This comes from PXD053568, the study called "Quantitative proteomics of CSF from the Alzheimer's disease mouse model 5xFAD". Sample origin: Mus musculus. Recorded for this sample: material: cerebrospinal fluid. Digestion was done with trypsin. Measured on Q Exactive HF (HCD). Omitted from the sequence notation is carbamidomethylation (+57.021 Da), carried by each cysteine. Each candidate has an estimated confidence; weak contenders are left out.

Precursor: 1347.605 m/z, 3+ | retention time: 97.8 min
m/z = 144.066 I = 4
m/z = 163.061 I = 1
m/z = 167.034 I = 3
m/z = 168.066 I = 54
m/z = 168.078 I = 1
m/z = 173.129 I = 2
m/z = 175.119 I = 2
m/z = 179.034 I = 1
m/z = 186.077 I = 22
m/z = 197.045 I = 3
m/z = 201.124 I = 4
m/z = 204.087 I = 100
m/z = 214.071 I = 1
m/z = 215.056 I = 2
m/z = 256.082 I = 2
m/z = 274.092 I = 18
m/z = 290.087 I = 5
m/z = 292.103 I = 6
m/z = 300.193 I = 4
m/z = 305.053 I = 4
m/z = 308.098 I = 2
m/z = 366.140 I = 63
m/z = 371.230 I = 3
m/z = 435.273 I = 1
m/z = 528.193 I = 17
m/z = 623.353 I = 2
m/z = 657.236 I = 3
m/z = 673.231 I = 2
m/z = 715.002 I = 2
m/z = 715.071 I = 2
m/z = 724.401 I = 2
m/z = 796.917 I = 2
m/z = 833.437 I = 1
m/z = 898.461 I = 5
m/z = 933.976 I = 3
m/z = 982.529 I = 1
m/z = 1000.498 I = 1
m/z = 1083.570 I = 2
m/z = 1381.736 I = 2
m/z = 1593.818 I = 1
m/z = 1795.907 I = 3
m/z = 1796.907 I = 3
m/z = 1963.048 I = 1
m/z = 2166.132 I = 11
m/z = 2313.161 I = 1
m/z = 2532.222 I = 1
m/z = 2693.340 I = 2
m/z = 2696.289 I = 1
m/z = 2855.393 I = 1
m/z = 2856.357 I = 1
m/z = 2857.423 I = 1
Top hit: TVVAPSTEGGLNLTSTFLR carrying about 2077 Da of N-glycan of unsettled composition, taking the precursor as the M+1 isotope peak
Conf.: 90%
Not ruled out: none
Measured neutral mass: 4039.793 Da
Peak annotations:
m/z = 144.066 I = 4 assignment = HexNAc fragment
m/z = 163.061 I = 1 assignment = ?
m/z = 167.034 I = 3 assignment = ?
m/z = 168.066 I = 54 assignment = HexNAc-2H2O
m/z = 168.078 I = 1 assignment = ?
m/z = 173.129 I = 2 assignment = a2
m/z = 175.119 I = 2 assignment = y1
m/z = 179.034 I = 1 assignment = ?
m/z = 186.077 I = 22 assignment = HexNAc-H2O
m/z = 197.045 I = 3 assignment = ?
m/z = 201.124 I = 4 assignment = b2
m/z = 204.087 I = 100 assignment = HexNAc
m/z = 214.071 I = 1 assignment = ?
m/z = 215.056 I = 2 assignment = ?
m/z = 256.082 I = 2 assignment = ?
m/z = 274.092 I = 18 assignment = ?
m/z = 290.087 I = 5 assignment = ?
m/z = 292.103 I = 6 assignment = ?
m/z = 300.193 I = 4 assignment = b3
m/z = 305.053 I = 4 assignment = ?
m/z = 308.098 I = 2 assignment = ?
m/z = 366.140 I = 63 assignment = HexHexNAc
m/z = 371.230 I = 3 assignment = b4
m/z = 435.273 I = 1 assignment = y3
m/z = 528.193 I = 17 assignment = Hex2HexNAc
m/z = 623.353 I = 2 assignment = y5
m/z = 657.236 I = 3 assignment = ?
m/z = 673.231 I = 2 assignment = ?
m/z = 715.002 I = 2 assignment = ?
m/z = 715.071 I = 2 assignment = ?
m/z = 724.401 I = 2 assignment = y6
m/z = 796.917 I = 2 assignment = y15(2+)
m/z = 833.437 I = 1 assignment = ?
m/z = 898.461 I = 5 assignment = ?
m/z = 933.976 I = 3 assignment = ?
m/z = 982.529 I = 1 assignment = ?
m/z = 1000.498 I = 1 assignment = ?
m/z = 1083.570 I = 2 assignment = Y1(2+)
m/z = 1381.736 I = 2 assignment = ?
m/z = 1593.818 I = 1 assignment = ?
m/z = 1795.907 I = 3 assignment = ?
m/z = 1796.907 I = 3 assignment = ?
m/z = 1963.048 I = 1 assignment = Y0
m/z = 2166.132 I = 11 assignment = Y1
m/z = 2313.161 I = 1 assignment = ?
m/z = 2532.222 I = 1 assignment = ?
m/z = 2693.340 I = 2 assignment = Y4
m/z = 2696.289 I = 1 assignment = ?
m/z = 2855.393 I = 1 assignment = Y5
m/z = 2856.357 I = 1 assignment = ?
m/z = 2857.423 I = 1 assignment = ?